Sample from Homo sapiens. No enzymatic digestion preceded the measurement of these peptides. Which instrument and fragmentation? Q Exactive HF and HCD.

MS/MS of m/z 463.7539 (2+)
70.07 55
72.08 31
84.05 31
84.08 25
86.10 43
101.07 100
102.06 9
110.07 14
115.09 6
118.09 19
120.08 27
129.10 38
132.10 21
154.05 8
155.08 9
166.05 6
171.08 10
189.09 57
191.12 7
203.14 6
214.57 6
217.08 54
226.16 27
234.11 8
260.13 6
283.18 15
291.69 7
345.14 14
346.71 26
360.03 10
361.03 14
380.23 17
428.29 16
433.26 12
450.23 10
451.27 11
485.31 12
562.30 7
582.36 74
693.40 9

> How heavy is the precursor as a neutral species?
Mass (neutral) 925.493 Da, computed as (m/z − 1.00728) × 2.

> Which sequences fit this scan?
1. SEQPGPKAL [high, 99%]

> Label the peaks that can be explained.
70.07 (Imm-P), 84.05 (Imm-E-H2O), 84.08 (Imm-K-NH3), 86.10 (Imm-L/I), 101.07 (Imm-Q), 102.06 (Imm-E), 132.10 (y1), 155.08 (internal PG), 189.09 (a2), 203.14 (y2), 217.08 (b2), 226.16 (internal PK), 283.18 (internal GPK), 291.69 (y6^2), 345.14 (b3), 380.23 (internal PGPK), 428.29 (y4), 451.27 (internal PGPKA), 485.31 (y5), 582.36 (y6), 693.40 (y7-NH3)

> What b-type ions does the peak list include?
b2 and b3.

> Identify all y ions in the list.
y1, y2, y4, y5 and y6.

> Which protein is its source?
Protein piccolo (PCLO, Q9Y6V0), residues 383 to 391.

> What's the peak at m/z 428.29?
Assignment for m/z 428.29: y4, i.e. the last 4 residues (PKAL), charge 1+.